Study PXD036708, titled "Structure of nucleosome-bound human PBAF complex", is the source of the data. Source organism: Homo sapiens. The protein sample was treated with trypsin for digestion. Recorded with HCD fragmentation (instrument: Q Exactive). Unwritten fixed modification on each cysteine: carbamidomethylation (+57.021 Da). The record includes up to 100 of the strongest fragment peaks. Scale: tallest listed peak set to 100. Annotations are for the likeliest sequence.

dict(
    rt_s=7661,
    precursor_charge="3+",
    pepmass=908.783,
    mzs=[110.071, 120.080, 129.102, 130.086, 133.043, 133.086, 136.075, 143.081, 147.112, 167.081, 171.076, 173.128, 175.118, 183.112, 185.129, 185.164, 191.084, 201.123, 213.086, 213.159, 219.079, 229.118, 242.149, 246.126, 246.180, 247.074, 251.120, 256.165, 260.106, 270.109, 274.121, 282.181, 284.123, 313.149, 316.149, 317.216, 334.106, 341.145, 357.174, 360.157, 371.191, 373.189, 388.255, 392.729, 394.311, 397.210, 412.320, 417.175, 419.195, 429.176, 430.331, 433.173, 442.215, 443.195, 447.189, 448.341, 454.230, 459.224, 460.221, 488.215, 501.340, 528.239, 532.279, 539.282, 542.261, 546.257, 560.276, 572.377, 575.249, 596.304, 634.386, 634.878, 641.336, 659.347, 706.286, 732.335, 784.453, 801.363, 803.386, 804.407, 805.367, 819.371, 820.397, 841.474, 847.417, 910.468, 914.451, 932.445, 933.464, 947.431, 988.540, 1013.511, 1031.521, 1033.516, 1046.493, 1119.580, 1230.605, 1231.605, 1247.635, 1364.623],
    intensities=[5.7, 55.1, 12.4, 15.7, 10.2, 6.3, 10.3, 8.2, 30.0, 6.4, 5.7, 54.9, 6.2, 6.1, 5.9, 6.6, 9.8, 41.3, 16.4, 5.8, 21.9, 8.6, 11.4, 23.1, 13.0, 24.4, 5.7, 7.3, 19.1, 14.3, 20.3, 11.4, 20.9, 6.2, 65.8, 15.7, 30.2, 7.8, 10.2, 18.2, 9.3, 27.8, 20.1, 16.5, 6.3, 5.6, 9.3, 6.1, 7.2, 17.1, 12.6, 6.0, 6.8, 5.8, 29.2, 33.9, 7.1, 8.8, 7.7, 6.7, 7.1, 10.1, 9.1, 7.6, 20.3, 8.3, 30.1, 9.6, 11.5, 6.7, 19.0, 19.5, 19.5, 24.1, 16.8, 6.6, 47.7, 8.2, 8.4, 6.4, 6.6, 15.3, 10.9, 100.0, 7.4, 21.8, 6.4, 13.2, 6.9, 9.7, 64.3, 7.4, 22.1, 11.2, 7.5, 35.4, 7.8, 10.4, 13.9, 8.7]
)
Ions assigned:
147.11: y(1)
246.18: y(2)
317.22: y(3)
388.26: y(4)
501.34: y(5)
572.38: y(6)
784.45: y(8)
392.73: y(8)++
841.47: y(9)
988.54: y(10)
1119.58: y(11)
1247.64: y(12)
847.42: y(16)++
1033.52: y(19)++
201.12: b(2)
316.15: b(3)
447.19: b(4)
560.28: b(5)
659.35: b(6)
819.37: b(7)
932.45: b(8)
1031.52: b(9)
1364.62: b(12)
129.10: y(1)-H2O
130.09: y(1)-NH3
1230.61: y(12)-NH3
183.11: b(2)-H2O
429.18: b(4)-H2O
542.26: b(5)-H2O
641.34: b(6)-H2O
801.36: b(7)-H2O
914.45: b(8)-H2O
1013.51: b(9)-H2O
173.13: a(2)
419.20: a(4)
532.28: a(5)
143.08: internal AA
185.13: internal AL
185.16: internal LV-CO
191.08: internal SM-CO
213.09: internal PD
213.16: internal LV
219.08: internal SM
229.12: internal ID
242.15: internal IQ
246.13: internal CL-CO
247.07: internal DM
256.17: internal ALA
260.11: internal VC
270.11: internal GPD
274.12: internal CL
284.12: internal PDA
334.11: internal SMD
341.15: internal GPDA
357.17: internal DIQ
360.16: internal IDM
371.19: internal DALA
373.19: internal LVC
397.21: internal PDAL
417.18: internal FGPD
433.17: internal VSMD
459.22: internal DMLV
460.22: internal CLVS
488.22: internal MDIQ
539.28: internal PDALAA
120.08: immonium F
133.04: immonium C(cam)
1231.61: y(12)-NH3 M+1
Call: SIDMLVCLVSMDIQMFGPDALAAVK 99%
Formula: C119H198N28O36S4
Intensity explained: 80%
Cleavages seen: 20 of 24
From protein: AT-rich interactive domain-containing protein 2 (ARID2, Q68CP9)